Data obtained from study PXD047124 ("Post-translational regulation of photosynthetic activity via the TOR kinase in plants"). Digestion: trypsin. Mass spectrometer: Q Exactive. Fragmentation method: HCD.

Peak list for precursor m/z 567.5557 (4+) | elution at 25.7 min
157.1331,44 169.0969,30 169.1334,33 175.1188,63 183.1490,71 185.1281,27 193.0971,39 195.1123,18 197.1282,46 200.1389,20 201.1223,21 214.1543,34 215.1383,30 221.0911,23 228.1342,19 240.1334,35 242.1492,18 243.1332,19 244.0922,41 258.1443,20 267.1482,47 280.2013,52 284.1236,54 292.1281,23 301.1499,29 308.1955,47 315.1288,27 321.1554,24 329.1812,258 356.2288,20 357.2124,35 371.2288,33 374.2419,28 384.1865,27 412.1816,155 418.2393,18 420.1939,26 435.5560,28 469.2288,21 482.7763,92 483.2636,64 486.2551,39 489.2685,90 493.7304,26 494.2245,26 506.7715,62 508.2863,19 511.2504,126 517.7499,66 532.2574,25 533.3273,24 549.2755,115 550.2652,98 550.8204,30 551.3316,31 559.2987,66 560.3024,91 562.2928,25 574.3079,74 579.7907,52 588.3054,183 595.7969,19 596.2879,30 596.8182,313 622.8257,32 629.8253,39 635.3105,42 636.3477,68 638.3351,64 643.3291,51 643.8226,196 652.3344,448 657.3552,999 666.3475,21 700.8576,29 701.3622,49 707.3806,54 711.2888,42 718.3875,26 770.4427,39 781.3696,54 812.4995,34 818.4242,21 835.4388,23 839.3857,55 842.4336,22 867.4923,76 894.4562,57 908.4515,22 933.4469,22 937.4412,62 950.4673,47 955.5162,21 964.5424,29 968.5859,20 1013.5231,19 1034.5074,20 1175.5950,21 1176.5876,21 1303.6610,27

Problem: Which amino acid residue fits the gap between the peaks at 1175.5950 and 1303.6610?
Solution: The residue mass of glutamine (Q) is 128.0586, which matches the gap of 128.0660.

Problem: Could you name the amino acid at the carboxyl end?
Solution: Lysine [K].

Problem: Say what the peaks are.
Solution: y3 = 374.2419; y4 = 489.2685; y5 = 560.3024; y6 = 657.3552; y6++ = 329.1812; y7 = 770.4427; y8 = 867.4923; y9 = 964.5424; y9++ = 482.7763; b2 = 258.1443; b3 = 371.2288; b4 = 486.2551; b7 = 842.4336; b8 = 955.5162; b9++ = 506.7715; b10 = 1175.5950; b10++ = 588.3054; b11 = 1303.6610; b11++ = 652.3344; b12++ = 700.8576; y3-H2O = 356.2288; y3-NH3 = 357.2124; y15-H2O++ = 818.4242; b2-H2O = 240.1334; b4-NH3 = 469.2288; b10-NH3++ = 579.7907; b11-H2O++ = 643.3291; b11-NH3++ = 643.8226; internal PA = 169.0969; internal GY-CO = 193.0971; internal PP = 195.1123; internal NI-CO = 200.1389; internal EL-CO = 215.1383; internal GY = 221.0911; internal NI = 228.1342; internal EL = 243.1332; internal DQ = 244.0922; internal PAD = 284.1236; internal YQ = 292.1281; internal PPI = 308.1955; internal ADQ = 315.1288; internal PADQ = 412.1816; internal PADQV = 511.2504; b12++ 13C = 701.3622

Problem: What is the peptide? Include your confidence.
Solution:
* KELDKNNIGYQPPIPADQVK (very high)

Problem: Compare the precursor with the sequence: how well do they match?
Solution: Expected m/z 567.5562; deviation -0.9 ppm.

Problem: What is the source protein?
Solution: Ribonuclease P protein subunit p25-like protein (LOC104221418, A0A1U7VSC2, Nicotiana sylvestris), residues 115 to 134; the same sequence is also encoded elsewhere (other genes: 2).

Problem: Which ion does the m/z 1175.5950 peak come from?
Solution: m/z 1175.5950: b10, the first 10 residues (KELDKNNIGY), charge 1+.

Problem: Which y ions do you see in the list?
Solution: y3, y4, y5, y6, y7, y8 and y9.